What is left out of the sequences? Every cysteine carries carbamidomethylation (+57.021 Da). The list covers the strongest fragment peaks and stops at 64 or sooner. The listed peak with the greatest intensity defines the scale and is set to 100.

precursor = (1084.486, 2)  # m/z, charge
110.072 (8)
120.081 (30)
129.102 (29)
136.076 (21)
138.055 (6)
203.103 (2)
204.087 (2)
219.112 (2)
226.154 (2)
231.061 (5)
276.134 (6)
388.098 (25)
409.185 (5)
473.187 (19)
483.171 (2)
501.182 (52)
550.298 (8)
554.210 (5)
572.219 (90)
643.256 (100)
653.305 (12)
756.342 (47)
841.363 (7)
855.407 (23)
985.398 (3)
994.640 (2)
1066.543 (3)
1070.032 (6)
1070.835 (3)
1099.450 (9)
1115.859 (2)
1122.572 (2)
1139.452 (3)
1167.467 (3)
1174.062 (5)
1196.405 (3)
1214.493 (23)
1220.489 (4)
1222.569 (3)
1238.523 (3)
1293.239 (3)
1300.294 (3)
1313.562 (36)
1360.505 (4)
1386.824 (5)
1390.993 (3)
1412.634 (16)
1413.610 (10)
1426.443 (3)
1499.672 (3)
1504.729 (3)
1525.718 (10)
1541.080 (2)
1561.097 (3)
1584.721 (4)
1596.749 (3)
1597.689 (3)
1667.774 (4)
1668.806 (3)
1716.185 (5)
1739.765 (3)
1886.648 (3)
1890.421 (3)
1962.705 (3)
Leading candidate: [Acetyl]-DDDIAALVVDNGSGMCKAGFA
Confidence in the match: very strong, 99%
Not ruled out: none in contention
PTMs: acetylation on the N-terminus
Molecular formula: C90H142N24O34S2
Calculated mass: 2166.9562 Da
Matched intensity: 72%
Bond coverage: 9 of 20
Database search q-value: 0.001
Protein match: Actin, cytoplasmic 1 (Actb, P60710)
Residues: 2-22
Species: Mus musculus
Measured neutral mass: 2166.957 Da
Stretches of unproven order: D1-D3, D10-S13, G14-M15, C16-A21
What each peak is: 120.081: Imm-F, 219.112: y2-H2O, 231.061: internal-DD, 276.134: y3-H2O, 388.098: b3, 473.187: a4, 483.171: b4-H2O, 501.182: b4, 554.210: b5-H2O, 572.219: b5, 643.256: b6, 653.305: y6, 756.342: b7, 841.363: y8, 855.407: b8, 1214.493: y12, 1222.569: b12-H2O, 1313.562: y13, 1412.634: y14, 1525.718: y15, 1596.749: y16, 1667.774: y17

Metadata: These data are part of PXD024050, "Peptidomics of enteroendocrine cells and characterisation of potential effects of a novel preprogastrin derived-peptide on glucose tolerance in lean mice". The biological source of the sample is Mus musculus. Protease: none. Source instrument: Q Exactive.